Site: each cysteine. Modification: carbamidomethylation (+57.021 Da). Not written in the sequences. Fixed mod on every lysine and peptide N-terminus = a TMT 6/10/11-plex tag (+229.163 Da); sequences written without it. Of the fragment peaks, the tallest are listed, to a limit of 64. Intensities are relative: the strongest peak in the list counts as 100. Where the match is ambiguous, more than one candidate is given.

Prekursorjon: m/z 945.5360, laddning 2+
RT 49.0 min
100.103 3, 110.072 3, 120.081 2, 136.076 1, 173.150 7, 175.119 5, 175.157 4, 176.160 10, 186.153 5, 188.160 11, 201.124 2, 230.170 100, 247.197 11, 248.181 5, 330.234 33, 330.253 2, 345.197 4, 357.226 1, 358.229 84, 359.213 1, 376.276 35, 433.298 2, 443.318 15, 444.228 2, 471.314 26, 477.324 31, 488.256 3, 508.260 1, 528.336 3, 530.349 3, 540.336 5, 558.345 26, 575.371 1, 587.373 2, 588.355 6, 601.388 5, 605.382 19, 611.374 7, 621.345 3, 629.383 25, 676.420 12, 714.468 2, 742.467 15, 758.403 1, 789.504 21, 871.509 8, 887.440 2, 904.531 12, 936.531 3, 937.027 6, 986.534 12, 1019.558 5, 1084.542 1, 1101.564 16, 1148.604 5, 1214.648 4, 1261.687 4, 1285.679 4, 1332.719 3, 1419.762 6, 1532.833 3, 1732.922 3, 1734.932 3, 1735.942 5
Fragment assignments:
- int. IS, 201.124
- tag ion, 230.170
- a_1, 330.234
- b_1, 358.229
- y_1, 376.276
- a_2, 443.318
- b_2, 471.314
- y_2, 477.324
- a_3, 530.349
- b_3-H2O, 540.336
- b_3, 558.345
- y_3-H2O, 587.373
- y_3-NH3, 588.355
- a_4, 601.388
- y_3, 605.382
- b_4-H2O, 611.374
- b_4, 629.383
- y_4, 676.420
- a_5, 714.468
- b_5, 742.467
- y_12-NH3++, 758.403
- y_5, 789.504
- b_6, 871.509
- y_6, 904.531
- prec-H2O++, 936.531
- prec-NH3++, 937.027
- b_7, 986.534
- y_7, 1019.558
- b_8-NH3, 1084.542
- b_8, 1101.564
- y_8, 1148.604
- b_9, 1214.648
- y_9, 1261.687
- b_10, 1285.679
- y_10, 1332.719
- y_11, 1419.762
- y_12, 1532.833
Top candidate: QISALEDDLAQTK (99%)
Formula: C76[13C]8H142N18[15N]2O28; Calculated monoisotopic mass: 1889.0512 Da; Precursor error: +3.3 ppm; Explained intensity: 85%; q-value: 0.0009; Source protein: Nuclear distribution protein nudE homolog 1 (Nde1, Q9CZA6); Location: 92-104; Organism: Mus musculus; Neutral mass: 1889.057 Da; Order not fixed by the main ion series: none

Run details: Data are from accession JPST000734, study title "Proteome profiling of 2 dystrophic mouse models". The sample was taken from Mus musculus. The sample: strain: C57BL/6 background; material: tibialis anterior muscle; health: mixed: healthy and Duchenne muscular dystrophy models; time: 80 weeks of age; multiplexed genotypes: wild type, mdx, mdx52 (3 mice each); fraction: IEF fraction 22. The protein sample was treated with trypsin for digestion. MS/MS on Q Exactive, fragmentation by HCD.